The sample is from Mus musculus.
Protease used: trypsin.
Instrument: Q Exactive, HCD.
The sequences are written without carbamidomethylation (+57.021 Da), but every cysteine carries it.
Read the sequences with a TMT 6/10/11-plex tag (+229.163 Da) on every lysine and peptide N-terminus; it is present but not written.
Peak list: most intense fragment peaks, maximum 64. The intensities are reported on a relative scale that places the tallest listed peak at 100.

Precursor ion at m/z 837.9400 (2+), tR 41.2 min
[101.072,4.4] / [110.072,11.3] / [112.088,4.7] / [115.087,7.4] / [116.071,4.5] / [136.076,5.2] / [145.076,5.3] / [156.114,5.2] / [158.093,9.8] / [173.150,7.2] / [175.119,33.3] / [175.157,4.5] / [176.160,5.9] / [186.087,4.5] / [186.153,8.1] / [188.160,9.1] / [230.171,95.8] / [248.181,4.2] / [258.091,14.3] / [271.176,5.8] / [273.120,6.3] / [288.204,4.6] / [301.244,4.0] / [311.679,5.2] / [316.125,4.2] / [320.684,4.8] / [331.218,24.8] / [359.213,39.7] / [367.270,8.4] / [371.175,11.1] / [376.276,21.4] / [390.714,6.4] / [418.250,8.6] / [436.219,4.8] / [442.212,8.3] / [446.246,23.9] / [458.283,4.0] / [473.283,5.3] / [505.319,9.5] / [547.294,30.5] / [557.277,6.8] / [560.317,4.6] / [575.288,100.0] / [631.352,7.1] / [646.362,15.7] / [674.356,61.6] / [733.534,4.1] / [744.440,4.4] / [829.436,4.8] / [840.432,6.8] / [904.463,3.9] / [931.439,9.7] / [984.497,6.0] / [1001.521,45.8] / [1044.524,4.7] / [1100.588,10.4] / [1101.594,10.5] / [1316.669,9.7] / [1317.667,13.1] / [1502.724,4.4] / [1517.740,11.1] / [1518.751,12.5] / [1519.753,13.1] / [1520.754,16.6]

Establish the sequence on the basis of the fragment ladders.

The precursor ion (m/z 837.9400, charge 2+) has a neutral mass of 1673.865 Da.

y series, reading in from the C-terminus, initial value water plus a proton (19.018):
y1 175.119: +156.101 = R
y2 288.204: +113.085 = L/I
y4 473.283: +185.079 = maybe A + N, or G + Q; order not shown
y5 560.317: +87.034 = S
y6 631.352: +71.035 = A
y7 744.440: +113.088 = L/I
y8 904.463: +160.023 = C(+57.02)
y9 1001.521: +97.058 = P
y10 1100.588: +99.067 = V
y12 1316.669: +216.081 = maybe D + T, or E + S; order not shown
Remainder from the last y ion to MH+: 358.20 = E with the terminal +229.16

b ladder as read from the N-terminus, with a proton (1.007) as the base:
b1 359.213: +358.206 = E with the terminal +229.16
b2 446.246: +87.033 = S
b3 575.288: +129.042 = E
b4 674.356: +99.068 = V
b6 931.439: +257.083 = maybe C(+57.02) + P, or E + Q; order not shown
b7 1044.524: +113.085 = L/I

Result: ESEVPCLAS[185.079]LR, incomplete where a mass is shown. Any L could be I.

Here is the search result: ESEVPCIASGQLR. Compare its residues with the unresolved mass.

185.079: GQ, 185.080 by calculation
Its calculated mass is 1673.861 Da, and the precursor gives 1673.865.

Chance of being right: 99%
Fragment matches:
101.072: imm Q
112.088: imm R-NH3
158.093: y1-NH3+
175.119: y1+
186.087: internal-GQ
230.171: tag ion
258.091: internal-PC
271.176: y2-NH3+
273.120: internal-SGQ
288.204: y2+
331.218: a1+
359.213: b1+
371.175: internal-PCI
418.250: a2+
442.212: internal-PCIA
446.246: b2+
473.283: y4+
547.294: a3+
557.277: b3-H2O+
560.317: y5+
575.288: b3+
631.352: y6+
646.362: a4+
674.356: b4+
744.440: y7+
904.463: y8+
931.439: b6+
984.497: y9-NH3+
1001.521: y9+
1044.524: b7+
1100.588: y10+
1101.594: y10+ 13C
1316.669: y12+
1317.667: y12+ 13C